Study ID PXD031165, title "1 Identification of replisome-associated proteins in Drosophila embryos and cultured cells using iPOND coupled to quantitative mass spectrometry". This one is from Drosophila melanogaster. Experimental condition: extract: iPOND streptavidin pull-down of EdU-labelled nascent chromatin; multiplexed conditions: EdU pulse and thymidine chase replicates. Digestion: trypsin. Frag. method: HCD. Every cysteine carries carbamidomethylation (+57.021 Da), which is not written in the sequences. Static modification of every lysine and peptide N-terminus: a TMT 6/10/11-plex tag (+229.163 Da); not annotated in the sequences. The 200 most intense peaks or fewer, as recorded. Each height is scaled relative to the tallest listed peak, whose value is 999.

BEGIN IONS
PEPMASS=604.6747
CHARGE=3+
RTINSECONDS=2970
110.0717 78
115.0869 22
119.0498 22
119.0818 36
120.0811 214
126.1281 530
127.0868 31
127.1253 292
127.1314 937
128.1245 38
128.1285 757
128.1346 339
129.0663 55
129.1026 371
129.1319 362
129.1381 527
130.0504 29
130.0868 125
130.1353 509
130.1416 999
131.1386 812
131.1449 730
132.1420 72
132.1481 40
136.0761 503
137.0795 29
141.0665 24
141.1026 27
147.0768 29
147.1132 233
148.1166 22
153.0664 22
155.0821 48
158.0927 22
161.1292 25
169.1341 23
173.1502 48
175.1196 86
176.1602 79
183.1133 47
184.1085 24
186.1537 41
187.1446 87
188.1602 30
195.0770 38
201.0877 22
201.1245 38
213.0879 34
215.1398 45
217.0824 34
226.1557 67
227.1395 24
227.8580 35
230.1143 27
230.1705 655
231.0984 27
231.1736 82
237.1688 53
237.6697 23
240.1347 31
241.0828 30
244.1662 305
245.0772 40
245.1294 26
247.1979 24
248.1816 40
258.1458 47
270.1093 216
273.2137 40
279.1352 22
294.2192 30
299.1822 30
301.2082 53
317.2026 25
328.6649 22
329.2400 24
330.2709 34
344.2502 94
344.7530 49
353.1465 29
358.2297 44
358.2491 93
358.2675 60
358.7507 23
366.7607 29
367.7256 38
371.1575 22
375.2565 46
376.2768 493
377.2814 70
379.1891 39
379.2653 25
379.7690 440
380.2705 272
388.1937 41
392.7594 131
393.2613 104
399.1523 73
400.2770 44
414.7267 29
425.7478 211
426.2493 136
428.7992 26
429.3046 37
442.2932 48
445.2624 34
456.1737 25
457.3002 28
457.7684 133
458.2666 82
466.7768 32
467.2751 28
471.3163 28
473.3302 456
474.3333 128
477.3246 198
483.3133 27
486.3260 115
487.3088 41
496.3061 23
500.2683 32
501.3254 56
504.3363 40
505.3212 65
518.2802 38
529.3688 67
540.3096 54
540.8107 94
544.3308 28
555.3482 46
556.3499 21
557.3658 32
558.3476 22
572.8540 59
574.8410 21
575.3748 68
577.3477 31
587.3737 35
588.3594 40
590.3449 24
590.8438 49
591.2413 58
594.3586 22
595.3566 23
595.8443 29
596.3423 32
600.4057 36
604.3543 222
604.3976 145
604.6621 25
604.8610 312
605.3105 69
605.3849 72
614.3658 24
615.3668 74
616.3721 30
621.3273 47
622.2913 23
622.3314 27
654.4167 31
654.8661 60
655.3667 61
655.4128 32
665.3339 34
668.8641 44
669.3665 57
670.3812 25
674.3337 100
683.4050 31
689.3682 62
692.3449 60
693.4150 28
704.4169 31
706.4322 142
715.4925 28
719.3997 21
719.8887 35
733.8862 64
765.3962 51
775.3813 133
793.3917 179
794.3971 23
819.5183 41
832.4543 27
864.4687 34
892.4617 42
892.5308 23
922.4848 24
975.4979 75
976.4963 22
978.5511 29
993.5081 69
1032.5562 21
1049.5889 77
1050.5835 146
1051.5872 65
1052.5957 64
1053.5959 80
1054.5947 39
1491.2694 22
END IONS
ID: SNSSSTVTITQTK [very strong]
Mods: only the fixed ones
Formula: C70[13C]8H136N18[15N]2O28
Calculated mass: 1811.0042 Da
Explained intensity: 48%
Bonds covered: 9 of 12
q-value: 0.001
Protein: DNA topoisomerase 3-alpha (Top3alpha, Q9NG98)
Position in protein: 1121-1133
Protein's organism: Drosophila melanogaster
Assignments:
* 130.1416 = reporter ion
* 127.1314 = reporter ion
* 131.1386 = reporter ion
* 128.1285 = reporter ion
* 131.1449 = reporter ion
* 230.1705 = tag ion
* 126.1281 = reporter ion
* 129.1381 = reporter ion
* 130.1353 = reporter ion
* 376.2768 = y1
* 129.1319 = reporter ion
* 128.1346 = reporter ion
* 127.1253 = reporter ion
* 477.3246 = y2
* 793.3917 = b6
* 706.4322 = y4
* 775.3813 = b6-18
* 674.3337 = b5-18
* 231.1736 = tag ion+i
* 975.4979 = b8-18
* 132.1420 = reporter ion+i
* 377.2814 = y1+i
* 993.5081 = b8
* 692.3449 = b5
* 358.2675 = y1-18
* 765.3962 = a6
* 892.4617 = b7
* 819.5183 = y5
* 588.3594 = y3-17
* 132.1481 = reporter ion+i
* 518.2802 = b3
* 128.1245 = reporter ion
* 587.3737 = y3-18
* 864.4687 = a7
* 500.2683 = b3-18
* 596.3423 = y9-17^2+i
* 595.8443 = y9-17^2
* 317.2026 = b1
* 794.3971 = b6+i
* 595.3566 = y9-18^2
* 976.4963 = b8-18+i